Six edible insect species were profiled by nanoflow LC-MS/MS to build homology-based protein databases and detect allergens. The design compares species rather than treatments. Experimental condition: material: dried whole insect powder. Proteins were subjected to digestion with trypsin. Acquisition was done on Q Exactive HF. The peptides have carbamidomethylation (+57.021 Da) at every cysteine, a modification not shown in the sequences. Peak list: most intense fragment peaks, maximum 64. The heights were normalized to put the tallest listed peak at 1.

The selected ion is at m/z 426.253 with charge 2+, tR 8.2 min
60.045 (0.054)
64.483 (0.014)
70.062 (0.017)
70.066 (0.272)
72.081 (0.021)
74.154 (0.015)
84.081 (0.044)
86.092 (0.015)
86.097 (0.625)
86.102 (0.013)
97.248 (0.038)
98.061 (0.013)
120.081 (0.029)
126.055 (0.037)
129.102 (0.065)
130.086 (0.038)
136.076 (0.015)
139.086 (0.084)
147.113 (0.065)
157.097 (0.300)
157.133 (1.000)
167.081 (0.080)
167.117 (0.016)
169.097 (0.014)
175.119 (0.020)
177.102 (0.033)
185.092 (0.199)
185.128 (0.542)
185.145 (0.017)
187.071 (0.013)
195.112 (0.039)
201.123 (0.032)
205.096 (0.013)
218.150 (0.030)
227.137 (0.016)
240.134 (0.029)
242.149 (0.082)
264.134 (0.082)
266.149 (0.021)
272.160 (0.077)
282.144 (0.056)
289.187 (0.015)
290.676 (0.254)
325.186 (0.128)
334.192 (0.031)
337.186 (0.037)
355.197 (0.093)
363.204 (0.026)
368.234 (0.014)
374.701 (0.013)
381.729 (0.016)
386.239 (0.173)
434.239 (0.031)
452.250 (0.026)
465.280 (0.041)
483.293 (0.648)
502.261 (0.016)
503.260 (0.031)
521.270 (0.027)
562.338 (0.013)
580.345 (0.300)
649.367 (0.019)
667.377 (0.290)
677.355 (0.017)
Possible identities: {"ALSPPPAAK": 0.99}
Calculated monoisotopic mass: 850.4913 Da; Stretches of unproven order: A1-L2
Explained peaks:
- imm(S), 60.045
- imm(P), 70.066
- imm(K-NH3), 84.081
- imm(L/I), 86.097
- y(1)-H2O, 129.102
- y(1)-NH3, 130.086
- y(1), 147.113
- int. SP-CO, 157.097
- a(2), 157.133
- int. SP-H2O, 167.081
- b(2)-H2O, 167.117
- int. PA, 169.097
- int. SP, 185.092
- b(2), 185.128
- int. PP, 195.112
- y(2)-NH3, 201.123
- y(2), 218.150
- int. PAA, 240.134
- y(5) 2+, 242.149
- int. SPP-H2O, 264.134
- int. PPA, 266.149
- b(3), 272.160
- int. SPP, 282.144
- y(3), 289.187
- y(6) 2+, 290.676
- y(7)-H2O 2+, 325.186
- y(7) 2+, 334.192
- int. PPAA, 337.186
- int. PPPA, 363.204
- y(8)-H2O 2+, 381.729
- y(4), 386.239
- int. PPPAA, 434.239
- y(5), 483.293
- y(6), 580.345
- y(7)-H2O, 649.367
- y(7), 667.377